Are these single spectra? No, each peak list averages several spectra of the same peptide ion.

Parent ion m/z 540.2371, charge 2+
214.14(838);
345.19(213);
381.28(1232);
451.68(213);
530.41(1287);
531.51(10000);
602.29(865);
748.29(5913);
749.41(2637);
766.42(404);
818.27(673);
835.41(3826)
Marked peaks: b2 +RG 214.14 | b7 766.42 | b6-NH3 602.29 | b7-H2O 748.29 | b8-H3PO4 835.41 | precursor-H2O^2 531.51
Plausible peptides: {"RGGNSFFS[Phospho]K": 0.55, "RGGNS[Phospho]FFSK": 0.30}
Positional isomers that this scan does not fully resolve.

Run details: Sample source (organism): Plasmodium falciparum. Acquired with CID fragmentation. Fragment tolerance: 0.5 m/z.